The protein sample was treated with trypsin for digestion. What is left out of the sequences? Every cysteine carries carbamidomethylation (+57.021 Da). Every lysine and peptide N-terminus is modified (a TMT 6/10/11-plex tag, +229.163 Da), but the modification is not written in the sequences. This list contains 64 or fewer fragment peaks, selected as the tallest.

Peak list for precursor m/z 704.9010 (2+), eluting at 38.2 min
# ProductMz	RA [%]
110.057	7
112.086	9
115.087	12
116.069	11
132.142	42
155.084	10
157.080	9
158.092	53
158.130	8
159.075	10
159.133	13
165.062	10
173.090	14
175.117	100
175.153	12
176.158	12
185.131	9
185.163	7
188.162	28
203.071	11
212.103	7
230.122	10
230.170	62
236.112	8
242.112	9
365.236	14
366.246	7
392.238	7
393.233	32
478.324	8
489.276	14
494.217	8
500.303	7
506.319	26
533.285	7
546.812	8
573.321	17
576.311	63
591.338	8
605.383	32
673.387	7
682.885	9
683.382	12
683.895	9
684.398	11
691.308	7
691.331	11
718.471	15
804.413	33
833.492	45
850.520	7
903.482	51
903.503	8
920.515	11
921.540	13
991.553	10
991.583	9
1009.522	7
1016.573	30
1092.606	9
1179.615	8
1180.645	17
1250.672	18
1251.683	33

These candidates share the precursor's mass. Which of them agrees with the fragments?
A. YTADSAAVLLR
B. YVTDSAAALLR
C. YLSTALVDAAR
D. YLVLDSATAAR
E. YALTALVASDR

D

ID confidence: 0.99
Fragment annotation: 112.086 R-NH3 immonium, 158.092 y1-NH3, 159.075 internal SA, 173.090 internal AT, 175.117 y1, 230.170 intact tag, 365.236 a1, 393.233 b1, 478.324 a2, 489.276 y5, 506.319 b2, 576.311 y6, 605.383 b3, 691.331 y7, 718.471 b4, 804.413 y8, 833.492 b5, 903.482 y9, 920.515 b6, 991.553 b7, 1016.573 y10, 1092.606 b8